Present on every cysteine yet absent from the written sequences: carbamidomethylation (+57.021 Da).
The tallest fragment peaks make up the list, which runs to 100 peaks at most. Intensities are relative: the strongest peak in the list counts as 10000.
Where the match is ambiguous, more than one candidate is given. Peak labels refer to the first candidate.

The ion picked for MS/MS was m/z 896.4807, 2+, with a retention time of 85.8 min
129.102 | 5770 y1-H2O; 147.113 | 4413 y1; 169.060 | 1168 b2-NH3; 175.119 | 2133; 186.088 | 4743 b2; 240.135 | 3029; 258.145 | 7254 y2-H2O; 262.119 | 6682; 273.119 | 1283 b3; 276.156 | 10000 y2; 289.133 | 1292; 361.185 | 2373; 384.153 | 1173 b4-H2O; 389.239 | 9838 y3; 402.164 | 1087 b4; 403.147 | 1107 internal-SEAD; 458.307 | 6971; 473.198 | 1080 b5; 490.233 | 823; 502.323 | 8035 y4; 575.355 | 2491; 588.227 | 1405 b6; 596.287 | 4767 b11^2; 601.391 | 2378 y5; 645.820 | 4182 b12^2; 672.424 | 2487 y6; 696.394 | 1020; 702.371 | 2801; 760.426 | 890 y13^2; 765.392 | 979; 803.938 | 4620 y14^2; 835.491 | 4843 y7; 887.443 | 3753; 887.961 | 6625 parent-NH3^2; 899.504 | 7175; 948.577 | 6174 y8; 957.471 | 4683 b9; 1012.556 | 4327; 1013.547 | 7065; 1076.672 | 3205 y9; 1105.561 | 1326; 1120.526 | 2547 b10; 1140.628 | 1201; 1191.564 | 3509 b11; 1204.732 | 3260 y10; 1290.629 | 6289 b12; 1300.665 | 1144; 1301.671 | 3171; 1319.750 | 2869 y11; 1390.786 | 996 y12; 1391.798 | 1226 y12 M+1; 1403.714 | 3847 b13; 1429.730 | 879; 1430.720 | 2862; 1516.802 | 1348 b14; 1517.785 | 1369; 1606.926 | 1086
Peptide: GQSEADQKIYAVIIEK (confident)
PTMs: none
Chemical formula: C79H130N20O27
Precursor mass error: +3.0 ppm
Intensity explained: 66%
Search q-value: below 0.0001
Protein: DAF-16/FOXO Controlled, germline Tumor affecting (dct-16, Q9XX57)
Protein positions: 63-78
Organism: Caenorhabditis elegans
Neutral mass: 1790.947 Da
Residues the ladder does not order: G1-Q2
Further peaks fit a co-eluting peptide: FNVECKNPVEDGILR, charge 2, m/z 895.45; its peaks: y1 175.119, b2 262.119, b3 361.185, y4 458.307, b4 490.233, y11 1300.665

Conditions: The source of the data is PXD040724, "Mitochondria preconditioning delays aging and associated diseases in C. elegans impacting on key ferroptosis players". The origin of the sample is Caenorhabditis elegans. Conditions of this sample: material: whole worms; extract: tryptic digest of worm lysate. The digesting enzyme was trypsin. The mass spectrometer used for acquisition was Q Exactive.